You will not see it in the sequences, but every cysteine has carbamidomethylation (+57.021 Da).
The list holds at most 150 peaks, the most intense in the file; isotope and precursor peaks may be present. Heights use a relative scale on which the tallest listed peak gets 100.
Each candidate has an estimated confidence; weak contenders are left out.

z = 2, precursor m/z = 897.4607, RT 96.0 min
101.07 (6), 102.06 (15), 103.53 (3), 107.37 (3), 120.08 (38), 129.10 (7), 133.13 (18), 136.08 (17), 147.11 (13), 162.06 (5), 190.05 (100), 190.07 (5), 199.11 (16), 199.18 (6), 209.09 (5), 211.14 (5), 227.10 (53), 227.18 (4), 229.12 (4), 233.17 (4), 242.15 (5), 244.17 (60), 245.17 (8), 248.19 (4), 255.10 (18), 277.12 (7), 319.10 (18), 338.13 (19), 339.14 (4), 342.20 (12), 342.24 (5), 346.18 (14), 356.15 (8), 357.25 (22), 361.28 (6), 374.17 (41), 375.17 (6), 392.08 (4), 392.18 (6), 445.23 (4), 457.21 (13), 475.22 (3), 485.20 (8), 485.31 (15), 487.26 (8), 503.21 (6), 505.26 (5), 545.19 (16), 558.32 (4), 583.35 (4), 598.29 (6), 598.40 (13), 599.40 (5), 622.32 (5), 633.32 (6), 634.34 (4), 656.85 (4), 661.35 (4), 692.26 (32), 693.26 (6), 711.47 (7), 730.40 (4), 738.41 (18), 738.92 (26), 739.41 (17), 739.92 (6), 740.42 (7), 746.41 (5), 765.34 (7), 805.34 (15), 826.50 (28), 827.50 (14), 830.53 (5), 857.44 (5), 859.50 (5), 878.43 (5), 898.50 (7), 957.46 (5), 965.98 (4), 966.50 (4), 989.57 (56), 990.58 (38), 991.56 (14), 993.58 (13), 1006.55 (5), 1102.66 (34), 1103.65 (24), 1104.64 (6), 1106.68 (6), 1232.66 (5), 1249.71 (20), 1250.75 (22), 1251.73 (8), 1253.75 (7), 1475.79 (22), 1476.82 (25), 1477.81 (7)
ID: [+42.0106]-M[+15.9949]EPEFLYDLLQLPK
Confidence: 0.99
Alternative assignments: n/a
Modified residues: acetylation on the N-terminus and oxidation on M1; Theoretical neutral mass: 1792.8957 Da; Error: +6.2 ppm; Explained intensity: 73%; Backbone bonds with an ion: 12 of 13; Organism: Homo sapiens
Fragment assignments: b1 (190.05), y2 (244.17), y8 (989.57), internal EP (227.10), internal PEF (374.17), y8 iso1 (990.58), imm F (120.08), y9 (1102.66), b5 (692.26), y7 (826.50), y12(2+) iso1 (738.92), y9 iso1 (1103.65), y3 (357.25), y10 (1249.71), internal EPE-18 (338.13), y12(2+) (738.41), b2-64 (255.10), b2 (319.10), imm Y (136.08), b4 (545.19), internal EP-28 (199.11), imm E (102.06), y4 (485.31), b6 (805.34), y7 iso1 (827.50), y1 (147.11), y5 (598.40), internal DLL (342.20), internal PEFL (487.26), y2 iso1 (245.17), internal EPE (356.15), internal EF (277.12), y1-18 (129.10), y6 (711.47), internal PEFLYD (765.34), internal LYD (392.18), b5 iso1 (693.26), internal LL-28 (199.18), internal EPEF (503.21), internal PEF iso1 (375.17), imm Q (101.07), a1 (162.06), y5 iso1 (599.40), internal LP (211.14), internal LQ (242.15), internal LYDL (505.26), internal EP-18 (209.09), internal EPE-18 iso1 (339.14), internal LL (227.18), internal DL (229.12)

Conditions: The origin of the sample is Homo sapiens. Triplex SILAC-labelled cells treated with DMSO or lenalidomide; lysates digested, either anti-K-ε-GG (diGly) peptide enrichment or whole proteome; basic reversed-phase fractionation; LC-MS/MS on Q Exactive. Conditions of this sample: extract: whole proteome; method: triplex SILAC (light/medium/heavy), basic reversed-phase fractionation, Q Exactive; silac mix: light lenalidomide 1 uM, medium lenalidomide 10 uM, heavy DMSO; fraction: 04. Cleavage enzyme: trypsin. Fragmentation = HCD.